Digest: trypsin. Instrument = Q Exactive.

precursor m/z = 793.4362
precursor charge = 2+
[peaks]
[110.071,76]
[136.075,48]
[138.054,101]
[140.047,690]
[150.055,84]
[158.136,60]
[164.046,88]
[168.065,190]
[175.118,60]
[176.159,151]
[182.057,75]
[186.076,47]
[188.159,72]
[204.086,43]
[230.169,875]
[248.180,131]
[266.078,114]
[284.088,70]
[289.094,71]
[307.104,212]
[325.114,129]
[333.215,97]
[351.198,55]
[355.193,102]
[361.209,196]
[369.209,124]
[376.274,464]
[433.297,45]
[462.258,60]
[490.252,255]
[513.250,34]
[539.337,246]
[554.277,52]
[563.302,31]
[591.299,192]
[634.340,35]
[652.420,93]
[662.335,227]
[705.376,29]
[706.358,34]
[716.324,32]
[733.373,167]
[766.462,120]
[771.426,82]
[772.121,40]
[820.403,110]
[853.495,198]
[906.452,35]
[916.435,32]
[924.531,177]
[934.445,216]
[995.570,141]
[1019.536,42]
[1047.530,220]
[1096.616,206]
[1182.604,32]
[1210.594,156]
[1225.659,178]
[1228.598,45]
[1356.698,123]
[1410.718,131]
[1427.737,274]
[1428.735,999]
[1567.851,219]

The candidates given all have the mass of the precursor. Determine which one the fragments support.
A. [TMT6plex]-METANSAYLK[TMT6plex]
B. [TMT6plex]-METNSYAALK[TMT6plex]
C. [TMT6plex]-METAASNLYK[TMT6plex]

(C)
Matched b and y fragment ions: 12 for A, 8 for B and 18 for C.

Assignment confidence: 0.99
Peaks accounted for:
376.27: y1
539.34: y2
652.42: y3
766.46: y4
853.50: y5
924.53: y6
995.57: y7
1096.62: y8
1225.66: y9
361.21: b1
490.25: b2
591.30: b3
662.34: b4
733.37: b5
820.40: b6
934.45: b7
1047.53: b8
1210.59: b9
916.44: b7-H2O
333.22: a1
462.26: a2
563.30: a3
634.34: a4
705.38: a5
906.45: a7
1019.54: a8
1182.60: a9
136.08: Y immonium
230.17: tag ion